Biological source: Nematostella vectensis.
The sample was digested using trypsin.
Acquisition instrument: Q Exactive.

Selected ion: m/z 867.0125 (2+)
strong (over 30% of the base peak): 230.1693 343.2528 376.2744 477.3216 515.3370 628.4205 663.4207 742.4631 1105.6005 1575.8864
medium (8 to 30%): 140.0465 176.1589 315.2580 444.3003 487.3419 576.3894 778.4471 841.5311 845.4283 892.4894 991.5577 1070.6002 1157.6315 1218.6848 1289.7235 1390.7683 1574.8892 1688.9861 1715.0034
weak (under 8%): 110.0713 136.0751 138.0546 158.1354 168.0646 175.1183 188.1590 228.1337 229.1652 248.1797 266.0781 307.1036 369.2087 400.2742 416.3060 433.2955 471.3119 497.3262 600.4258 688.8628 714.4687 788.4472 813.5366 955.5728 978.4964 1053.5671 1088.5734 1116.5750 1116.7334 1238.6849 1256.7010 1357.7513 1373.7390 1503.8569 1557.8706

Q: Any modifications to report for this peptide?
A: Yes, record a TMT 6/10/11-plex tag on the N-terminus and a TMT 6/10/11-plex tag on K12.

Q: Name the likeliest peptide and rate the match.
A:
  [TMT6plex]-ITAINVNDSVTK[TMT6plex], 99%

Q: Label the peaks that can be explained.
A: 228.1337 internal-IN, 230.1693 tag ion, 315.2580 a1, 343.2528 b1, 376.2744 y1, 416.3060 a2, 444.3003 b2, 477.3216 y2, 487.3419 a3, 497.3262 b3-18, 515.3370 b3, 576.3894 y3, 600.4258 a4, 628.4205 b4, 663.4207 y4, 714.4687 a5, 742.4631 b5, 778.4471 y5, 813.5366 a6, 841.5311 b6, 892.4894 y6, 955.5728 b7, 991.5577 y7, 1053.5671 b8-17, 1070.6002 b8, 1088.5734 y8-17, 1105.6005 y8, 1157.6315 b9, 1218.6848 y9, 1238.6849 b10-18, 1256.7010 b10, 1289.7235 y10, 1357.7513 b11, 1373.7390 y11-17, 1390.7683 y11

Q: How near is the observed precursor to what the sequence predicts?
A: The m/z should be 867.0141 in theory, so the error is -1.8 ppm.

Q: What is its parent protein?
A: Adenosylhomocysteinase (NEMVEDRAFT_v1g234207, A7RME1), residues 178 to 189.

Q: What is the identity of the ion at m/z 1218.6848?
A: You are looking at y9 at m/z 1218.6848, which corresponds to the last 9 residues (INVNDSVTK), charge 1+.